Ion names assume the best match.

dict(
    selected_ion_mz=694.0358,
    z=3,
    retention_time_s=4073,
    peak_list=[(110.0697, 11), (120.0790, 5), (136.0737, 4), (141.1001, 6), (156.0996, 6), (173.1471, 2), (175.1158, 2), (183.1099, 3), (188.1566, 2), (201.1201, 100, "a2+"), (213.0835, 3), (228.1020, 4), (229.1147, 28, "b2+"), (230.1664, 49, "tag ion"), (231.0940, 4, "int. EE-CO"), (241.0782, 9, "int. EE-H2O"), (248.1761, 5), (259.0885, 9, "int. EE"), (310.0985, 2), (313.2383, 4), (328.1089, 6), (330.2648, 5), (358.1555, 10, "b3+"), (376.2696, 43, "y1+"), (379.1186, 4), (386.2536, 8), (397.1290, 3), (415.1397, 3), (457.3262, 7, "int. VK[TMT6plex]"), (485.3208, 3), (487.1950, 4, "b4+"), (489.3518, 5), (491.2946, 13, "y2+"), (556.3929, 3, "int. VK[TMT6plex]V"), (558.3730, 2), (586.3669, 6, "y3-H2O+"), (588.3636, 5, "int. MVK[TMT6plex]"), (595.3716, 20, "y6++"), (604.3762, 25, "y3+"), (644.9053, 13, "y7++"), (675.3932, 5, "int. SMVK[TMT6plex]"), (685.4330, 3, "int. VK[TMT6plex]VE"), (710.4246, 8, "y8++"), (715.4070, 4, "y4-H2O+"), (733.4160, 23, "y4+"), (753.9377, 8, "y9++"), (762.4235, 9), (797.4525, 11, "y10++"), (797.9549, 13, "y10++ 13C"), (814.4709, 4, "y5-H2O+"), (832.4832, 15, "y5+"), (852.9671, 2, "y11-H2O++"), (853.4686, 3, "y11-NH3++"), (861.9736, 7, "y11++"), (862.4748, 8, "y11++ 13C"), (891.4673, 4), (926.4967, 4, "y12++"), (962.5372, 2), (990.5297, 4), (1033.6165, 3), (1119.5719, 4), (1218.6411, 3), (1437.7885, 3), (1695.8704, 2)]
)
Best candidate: DIEESSMVK[TMT6plex]VELDK[TMT6plex] [99%]
PTMs: a TMT 6/10/11-plex tag on K9 and a TMT 6/10/11-plex tag on K14
Molecular formula: C84[13C]8H156N18[15N]2O31S
Explained intensity: 78%
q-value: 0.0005
Source protein: Neurofilament medium polypeptide (Nefm, P08553)
Protein positions: 207-220
Residues the ladder does not order: D1-I2

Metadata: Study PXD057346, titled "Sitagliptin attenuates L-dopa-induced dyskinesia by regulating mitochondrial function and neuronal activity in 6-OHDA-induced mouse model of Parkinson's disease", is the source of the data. The sample comes from Mus musculus. Sample details: run type: fraction series; material: striatum; mixed conditions: vehicle + L-dopa and sitagliptin + L-dopa; fraction: fraction 05. Proteolytic enzyme: trypsin. Instrument: Orbitrap Exploris 240; fragmentation: HCD.